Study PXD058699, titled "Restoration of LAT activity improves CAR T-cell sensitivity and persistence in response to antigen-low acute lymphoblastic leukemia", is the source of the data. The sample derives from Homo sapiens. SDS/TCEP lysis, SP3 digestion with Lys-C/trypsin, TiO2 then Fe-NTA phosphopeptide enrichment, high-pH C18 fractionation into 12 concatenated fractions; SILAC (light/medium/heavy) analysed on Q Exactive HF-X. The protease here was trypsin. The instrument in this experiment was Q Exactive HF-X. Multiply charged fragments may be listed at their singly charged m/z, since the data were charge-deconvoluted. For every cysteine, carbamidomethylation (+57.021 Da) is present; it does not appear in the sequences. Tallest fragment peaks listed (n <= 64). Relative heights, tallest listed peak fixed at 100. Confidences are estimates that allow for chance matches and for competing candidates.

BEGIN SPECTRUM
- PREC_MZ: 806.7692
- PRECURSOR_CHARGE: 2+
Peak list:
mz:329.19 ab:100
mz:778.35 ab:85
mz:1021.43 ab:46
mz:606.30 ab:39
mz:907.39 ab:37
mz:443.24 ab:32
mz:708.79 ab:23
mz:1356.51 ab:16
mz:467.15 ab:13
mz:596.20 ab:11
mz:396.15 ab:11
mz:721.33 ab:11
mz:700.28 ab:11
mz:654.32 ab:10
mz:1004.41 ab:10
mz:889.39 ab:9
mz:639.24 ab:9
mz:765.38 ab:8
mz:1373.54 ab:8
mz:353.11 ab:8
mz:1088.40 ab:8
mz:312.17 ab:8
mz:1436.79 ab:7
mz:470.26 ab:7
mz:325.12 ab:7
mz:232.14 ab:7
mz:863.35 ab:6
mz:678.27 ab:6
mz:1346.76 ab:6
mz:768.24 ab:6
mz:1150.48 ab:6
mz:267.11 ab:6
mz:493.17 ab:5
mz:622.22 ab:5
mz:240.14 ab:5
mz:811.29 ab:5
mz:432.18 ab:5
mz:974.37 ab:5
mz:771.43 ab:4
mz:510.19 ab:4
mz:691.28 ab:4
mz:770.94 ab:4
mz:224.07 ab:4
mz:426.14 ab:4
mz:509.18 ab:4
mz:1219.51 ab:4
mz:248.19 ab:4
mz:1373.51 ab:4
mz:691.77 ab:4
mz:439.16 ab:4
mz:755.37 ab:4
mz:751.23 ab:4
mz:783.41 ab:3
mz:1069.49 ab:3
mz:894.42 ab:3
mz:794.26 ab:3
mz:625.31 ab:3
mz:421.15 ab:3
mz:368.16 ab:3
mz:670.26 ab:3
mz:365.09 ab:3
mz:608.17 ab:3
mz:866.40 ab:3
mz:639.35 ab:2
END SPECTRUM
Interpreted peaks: y2 = 232.14 | y3 = 329.19 | y4 = 443.24 | y5 = 606.30 | y6 = 721.33 | y7 = 778.35 | y8 = 907.39 | y9 = 1021.43 | y10 = 1150.48 | y3-NH3 = 312.17 | y8-H2O = 889.39 | y9-NH3 = 1004.41 | y11-H3PO4 = 1219.51 | b4-H3PO4 = 365.09 | b6-H3PO4 = 608.17
Putative IDs: {"AS[Phospho]GS[Phospho]ENEGDYNPGR": 0.99}
Modified residues: phosphorylation on S2 and phosphorylation on S4; Formula: C57H87N19O32P2; Calculated mass: 1611.5240 Da; Explained intensity: 57%; Backbone bonds with an ion: 9 of 13; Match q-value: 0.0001; Protein's organism: Homo sapiens; Order taken from the database: A1-S4, G13-R14